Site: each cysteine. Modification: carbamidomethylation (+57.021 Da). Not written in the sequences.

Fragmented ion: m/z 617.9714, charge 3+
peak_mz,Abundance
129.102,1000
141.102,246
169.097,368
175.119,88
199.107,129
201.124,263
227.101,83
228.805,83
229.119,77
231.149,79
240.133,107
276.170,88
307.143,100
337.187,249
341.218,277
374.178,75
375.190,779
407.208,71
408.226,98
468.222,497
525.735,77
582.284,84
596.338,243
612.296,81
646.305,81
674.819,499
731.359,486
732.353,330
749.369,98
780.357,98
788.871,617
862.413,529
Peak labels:
175.119: y1
201.124: int. DL-CO
229.119: int. DL
276.170: b2
375.190: y6^2
407.208: y3
468.222: y8^2
525.735: y9^2
582.284: y10^2
612.296: precursor-NH3^3
646.305: y11^2
674.819: y12^2
731.359: y13^2
732.353: y6-NH3
749.369: y6
780.357: y14-NH3^2
788.871: y14^2
862.413: y15^2
Peptide matches:
#1 KFDLGQIDADGRETMR: firm
Mods: none
Formula: C77H126N24O27S
Precursor error: -1.1 ppm
Intensity explained: 61%
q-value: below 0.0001
Species: Caulobacter vibrioides
Neutral mass: 1850.892 Da
Residues whose order the peaks leave open: A9-D10, G11-E13, T14-M15

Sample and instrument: The sample derives from Caulobacter vibrioides. Recorded for this sample: strain: NA1000 derivative; material: cells; extract: anti-FLAG co-immunoprecipitation after formaldehyde crosslinking. The digestion used trypsin. Mass spectrometer: Q Exactive Plus. Fragmentation method: HCD.